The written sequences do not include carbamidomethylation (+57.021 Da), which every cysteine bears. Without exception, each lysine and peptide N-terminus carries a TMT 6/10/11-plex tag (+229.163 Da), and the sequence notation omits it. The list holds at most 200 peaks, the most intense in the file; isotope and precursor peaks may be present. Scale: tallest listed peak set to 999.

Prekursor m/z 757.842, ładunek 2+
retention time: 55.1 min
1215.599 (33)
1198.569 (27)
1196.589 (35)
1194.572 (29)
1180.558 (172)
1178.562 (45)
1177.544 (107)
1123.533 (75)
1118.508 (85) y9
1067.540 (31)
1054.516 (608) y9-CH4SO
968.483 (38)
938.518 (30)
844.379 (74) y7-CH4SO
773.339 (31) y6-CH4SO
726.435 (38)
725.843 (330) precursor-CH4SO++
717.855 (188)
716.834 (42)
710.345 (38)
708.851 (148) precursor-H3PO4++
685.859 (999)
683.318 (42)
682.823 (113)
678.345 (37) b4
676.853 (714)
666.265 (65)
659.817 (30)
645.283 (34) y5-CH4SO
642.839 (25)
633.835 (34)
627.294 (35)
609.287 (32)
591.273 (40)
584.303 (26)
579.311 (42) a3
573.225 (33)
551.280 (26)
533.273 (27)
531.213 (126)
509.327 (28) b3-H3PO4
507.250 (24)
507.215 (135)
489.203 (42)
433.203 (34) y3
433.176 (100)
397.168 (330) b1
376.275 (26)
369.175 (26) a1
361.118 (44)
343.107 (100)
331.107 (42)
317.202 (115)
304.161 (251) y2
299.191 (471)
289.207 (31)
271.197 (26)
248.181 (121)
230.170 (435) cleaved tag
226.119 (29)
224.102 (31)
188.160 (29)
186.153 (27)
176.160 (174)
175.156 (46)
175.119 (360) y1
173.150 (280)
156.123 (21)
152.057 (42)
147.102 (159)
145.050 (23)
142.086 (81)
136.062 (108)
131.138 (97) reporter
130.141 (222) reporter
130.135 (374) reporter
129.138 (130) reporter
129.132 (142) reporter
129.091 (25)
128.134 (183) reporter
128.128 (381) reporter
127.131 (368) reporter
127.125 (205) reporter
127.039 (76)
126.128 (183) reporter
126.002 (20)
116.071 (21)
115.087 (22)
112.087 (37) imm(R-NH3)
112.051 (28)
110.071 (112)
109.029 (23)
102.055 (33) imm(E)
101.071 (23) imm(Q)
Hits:
1. S(+79.97)PLAQM(+15.99)EEER: 0.99
Chemical formula: C56[13C]4H101N15[15N]O25PS | Explained intensity: 47% | Cleavages seen: 5 of 9 | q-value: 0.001 | Source protein: Septin-7 (Septin7, O55131) | Species: Mus musculus | Neutral mass: 1513.669 Da

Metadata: This one is from Mus musculus. Sample conditions: method: TMT labelled, phosphopeptide enrichment, LC-MS/MS. The peptides come from proteins digested with trypsin. Fragmented using HCD.